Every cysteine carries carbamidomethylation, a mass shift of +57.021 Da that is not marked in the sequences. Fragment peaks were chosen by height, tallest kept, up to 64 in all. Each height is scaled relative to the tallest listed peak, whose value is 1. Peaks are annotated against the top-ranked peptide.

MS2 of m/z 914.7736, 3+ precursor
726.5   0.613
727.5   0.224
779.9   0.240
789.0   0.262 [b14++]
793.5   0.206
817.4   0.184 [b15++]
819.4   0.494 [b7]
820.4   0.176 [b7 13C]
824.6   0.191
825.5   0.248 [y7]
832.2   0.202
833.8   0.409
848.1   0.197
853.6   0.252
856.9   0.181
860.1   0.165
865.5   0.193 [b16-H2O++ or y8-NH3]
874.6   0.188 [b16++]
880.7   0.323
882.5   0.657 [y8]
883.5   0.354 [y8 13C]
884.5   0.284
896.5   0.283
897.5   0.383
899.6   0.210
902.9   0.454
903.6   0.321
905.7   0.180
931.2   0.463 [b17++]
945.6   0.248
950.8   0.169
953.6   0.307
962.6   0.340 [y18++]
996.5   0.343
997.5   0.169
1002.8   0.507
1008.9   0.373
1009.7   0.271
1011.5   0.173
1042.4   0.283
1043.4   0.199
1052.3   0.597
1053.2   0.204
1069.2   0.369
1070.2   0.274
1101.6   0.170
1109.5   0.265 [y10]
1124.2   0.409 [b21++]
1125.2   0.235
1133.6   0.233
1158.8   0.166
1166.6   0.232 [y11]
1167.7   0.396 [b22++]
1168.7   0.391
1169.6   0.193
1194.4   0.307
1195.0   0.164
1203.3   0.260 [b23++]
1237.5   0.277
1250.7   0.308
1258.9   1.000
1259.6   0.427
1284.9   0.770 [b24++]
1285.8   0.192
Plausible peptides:
1) YALQDDLPSTEEITGNLGTDISAYR, 90%
Mass error: -1.5 ppm; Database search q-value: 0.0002; Precursor neutral mass: 2741.299 Da

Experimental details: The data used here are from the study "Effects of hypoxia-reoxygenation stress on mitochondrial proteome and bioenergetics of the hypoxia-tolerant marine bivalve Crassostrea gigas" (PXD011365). The sample was prepared from Magallana gigas. Sample details: material: gill mitochondria; extract: phosphoprotein-enriched mitochondrial proteins. enzyme=trypsin. Fragments were measured at unit resolution, so match them within 0.5 m/z.